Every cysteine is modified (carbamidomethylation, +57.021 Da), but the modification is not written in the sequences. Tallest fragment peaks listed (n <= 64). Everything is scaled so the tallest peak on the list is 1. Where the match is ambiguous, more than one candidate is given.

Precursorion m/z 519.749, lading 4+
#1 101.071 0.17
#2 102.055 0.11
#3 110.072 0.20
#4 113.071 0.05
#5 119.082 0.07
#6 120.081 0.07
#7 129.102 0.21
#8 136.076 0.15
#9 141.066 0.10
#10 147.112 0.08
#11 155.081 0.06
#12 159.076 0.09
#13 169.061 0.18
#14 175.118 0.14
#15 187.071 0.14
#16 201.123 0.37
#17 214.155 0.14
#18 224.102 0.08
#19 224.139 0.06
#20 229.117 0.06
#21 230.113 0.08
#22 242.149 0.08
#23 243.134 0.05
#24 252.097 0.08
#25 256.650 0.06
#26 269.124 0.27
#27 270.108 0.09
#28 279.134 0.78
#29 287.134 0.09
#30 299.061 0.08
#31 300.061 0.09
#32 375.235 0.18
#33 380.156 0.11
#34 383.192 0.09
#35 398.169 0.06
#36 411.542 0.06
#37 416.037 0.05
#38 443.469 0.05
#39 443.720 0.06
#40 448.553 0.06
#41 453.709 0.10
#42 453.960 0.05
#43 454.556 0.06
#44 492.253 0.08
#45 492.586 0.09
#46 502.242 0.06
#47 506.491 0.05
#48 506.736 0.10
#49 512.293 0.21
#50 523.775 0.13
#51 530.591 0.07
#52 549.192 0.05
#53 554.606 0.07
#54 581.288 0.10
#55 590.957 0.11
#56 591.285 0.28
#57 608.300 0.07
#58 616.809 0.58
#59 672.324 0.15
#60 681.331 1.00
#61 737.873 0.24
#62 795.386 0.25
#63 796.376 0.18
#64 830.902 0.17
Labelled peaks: {"175.12": "y1 +R", "375.24": "y3 +SL", "512.29": "y4 +H", "256.65": "y4++", "523.78": "y8++", "581.29": "y9++ +D", "616.81": "y10++ +A", "411.54": "y10+++", "681.33": "y11++ +E", "454.56": "y11+++", "737.87": "y12++ +I", "492.25": "y12+++", "795.39": "y13++ +D", "530.59": "y13+++", "830.90": "y14++ +A", "187.07": "b2 +EG", "608.30": "y10-NH3++", "672.32": "y11-H2O++", "169.06": "b2-H2O", "270.11": "b3-H2O", "398.17": "b4-H2O", "102.06": "a1", "159.08": "a2", "201.12": "internal-SL", "229.12": "internal-DI", "230.11": "internal-TQ", "243.13": "internal-IE", "269.12": "internal-GTQ-H2O", "287.13": "internal-GTQ", "101.07": "immonium Q", "110.07": "immonium H", "136.08": "immonium Y", "492.59": "y12+++ isotope"}
Putative peptide: EGTQADIEADRSYQHSLR
ID confidence: very strong
Formula: C85H134N28O33; Calculated monoisotopic mass: 2074.9668 Da; Backbone bonds with an ion: 11 of 17; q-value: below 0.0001; Protein: Laminin subunit gamma-2 (Lamc2, Q61092); Residues: 833-850; Precursor neutral mass: 2074.967 Da; Stretches of unproven order: E1-G2, T3-Q4, R11-Q14, S16-L17

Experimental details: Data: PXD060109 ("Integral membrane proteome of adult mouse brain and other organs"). The sample analysed here came from Mus musculus. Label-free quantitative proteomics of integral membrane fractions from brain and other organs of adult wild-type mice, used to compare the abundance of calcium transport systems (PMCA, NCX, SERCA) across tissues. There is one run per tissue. The sample: genotype: wild type; material: lung; extract: integral membrane fraction (carbonate-extracted); time: adult. Digest: trypsin.